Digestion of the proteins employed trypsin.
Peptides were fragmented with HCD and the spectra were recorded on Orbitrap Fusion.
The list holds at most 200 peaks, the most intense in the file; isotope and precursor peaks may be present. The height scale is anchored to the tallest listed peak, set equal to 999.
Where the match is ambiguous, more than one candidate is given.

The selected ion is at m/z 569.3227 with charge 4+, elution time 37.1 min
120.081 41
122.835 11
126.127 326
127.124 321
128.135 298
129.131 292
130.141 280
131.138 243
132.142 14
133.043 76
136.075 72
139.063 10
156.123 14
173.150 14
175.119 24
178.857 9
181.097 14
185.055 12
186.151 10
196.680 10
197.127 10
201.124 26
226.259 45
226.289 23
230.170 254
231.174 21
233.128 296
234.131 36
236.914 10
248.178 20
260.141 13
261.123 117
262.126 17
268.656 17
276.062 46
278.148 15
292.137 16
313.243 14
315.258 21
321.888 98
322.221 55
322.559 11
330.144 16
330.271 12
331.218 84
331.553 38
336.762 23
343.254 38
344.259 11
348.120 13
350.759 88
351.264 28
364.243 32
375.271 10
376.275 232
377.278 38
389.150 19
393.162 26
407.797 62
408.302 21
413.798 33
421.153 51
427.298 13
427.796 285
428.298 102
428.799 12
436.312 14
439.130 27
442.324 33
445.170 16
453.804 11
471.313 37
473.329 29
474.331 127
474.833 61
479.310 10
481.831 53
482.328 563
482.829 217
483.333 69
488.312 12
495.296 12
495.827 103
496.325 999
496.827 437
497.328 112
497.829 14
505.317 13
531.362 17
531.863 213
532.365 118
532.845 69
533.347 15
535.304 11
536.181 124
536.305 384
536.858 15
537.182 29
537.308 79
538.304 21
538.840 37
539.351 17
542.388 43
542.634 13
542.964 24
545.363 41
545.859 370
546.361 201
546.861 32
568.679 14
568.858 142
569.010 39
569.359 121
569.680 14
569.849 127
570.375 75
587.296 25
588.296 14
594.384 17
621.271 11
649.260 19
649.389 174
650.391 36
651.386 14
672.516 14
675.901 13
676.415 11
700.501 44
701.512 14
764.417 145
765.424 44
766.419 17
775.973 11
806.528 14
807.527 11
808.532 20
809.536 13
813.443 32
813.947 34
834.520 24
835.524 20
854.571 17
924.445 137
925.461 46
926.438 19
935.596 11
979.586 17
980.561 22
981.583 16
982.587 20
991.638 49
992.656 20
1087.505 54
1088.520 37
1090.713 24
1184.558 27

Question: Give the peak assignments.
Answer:
376.275  y1
536.305  y2
268.656  y2++
649.389  y3
764.417  y4
924.445  y5
1087.505  y6
1184.558  y7
343.254  b1
350.759  b2++
427.796  b4++
991.638  b5
496.325  b5++
331.218  b5+++
1090.713  b6
545.859  b6++
364.243  b6+++
594.384  b7++
813.443  b10++
542.634  b10+++
260.141  y2-NH3++
536.858  b6-H2O++
315.258  a1
672.516  a2
197.127  internal VP
233.128  internal PY-CO
261.123  internal PY
276.062  internal C(cam)D
292.137  internal PGH
389.150  internal C(cam)DL
421.153  internal PYC(cam)
439.130  internal YC(cam)D
536.181  internal PYC(cam)D
649.260  internal PYC(cam)DL
133.043  imm(C(cam))
136.075  imm(Y)
230.170  intact tag
126.127  reporter
127.124  reporter
128.135  reporter
129.131  reporter
130.141  reporter
131.138  reporter
132.142  reporter isotope
231.174  intact tag isotope
234.131  internal PY-CO isotope
262.126  internal PY isotope
331.553  b5+++ isotope
344.259  b1 isotope
351.264  b2++ isotope
377.278  y1 isotope
428.298  b4++ isotope
428.799  b4++ 2nd isotope
496.827  b5++ isotope
497.328  b5++ 2nd isotope
497.829  b5++ 3rd isotope
537.182  internal PYC(cam)D isotope
537.308  y2 isotope
542.964  b10+++ isotope
546.361  b6++ isotope
546.861  b6++ 2nd isotope
650.391  y3 isotope
765.424  y4 isotope
813.947  b10++ isotope

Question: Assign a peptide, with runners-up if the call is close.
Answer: {"(tmt)-LK(tmt)PGHVPYC(cam)DLC(cam)K(tmt)": 0.99}

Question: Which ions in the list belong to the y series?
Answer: y1, y2, y3, y4, y5, y6 and y7.

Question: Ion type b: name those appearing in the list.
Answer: b1, b2, b4, b5, b6, b7 and b10.

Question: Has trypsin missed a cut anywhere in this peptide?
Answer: No missed cleavages.

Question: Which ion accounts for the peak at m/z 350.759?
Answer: Ion: b2++. m/z: 350.759. Corresponds to the first 2 residues (LK), charge 2+.